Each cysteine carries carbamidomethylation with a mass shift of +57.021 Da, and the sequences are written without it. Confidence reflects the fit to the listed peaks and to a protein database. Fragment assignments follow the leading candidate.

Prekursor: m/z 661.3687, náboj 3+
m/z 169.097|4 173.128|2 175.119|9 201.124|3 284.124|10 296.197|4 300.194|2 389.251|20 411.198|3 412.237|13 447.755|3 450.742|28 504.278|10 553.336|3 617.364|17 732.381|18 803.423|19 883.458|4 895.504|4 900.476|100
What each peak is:
175.12,y1
389.25,y3
504.28,y4
617.36,y5
732.38,y6
803.42,y7
900.48,y8
450.74,y8++
201.12,b2
883.46,y8-NH3
296.20,b3-H2O
173.13,a2
169.10,internal PA
284.12,internal PAD
300.19,internal SLV
Ranking:
- ISLVQNVSAAVPADLDTLR 0.90
Modified residues: none; Molecular formula: C86H148N24O29; Precursor error: -0.1 ppm; Intensity explained: 91%; Cleavages seen: 8 of 18; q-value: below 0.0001; From protein: Malonyl CoA-acyl carrier protein transacylase (fabD, G3XCZ6); Protein's organism: Pseudomonas aeruginosa; Observed mass: 1981.084 Da; Residues whose order the peaks leave open: I1-S2, L3-V11, T17-L18

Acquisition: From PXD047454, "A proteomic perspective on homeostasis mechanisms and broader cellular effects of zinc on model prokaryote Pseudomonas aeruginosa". The sample derives from Pseudomonas aeruginosa PAO1. Conditions of this sample: material: cells; medium: M9 minimal medium; time: 16 h (mid-log phase). The digest was prepared with trypsin. MS used: Q Exactive.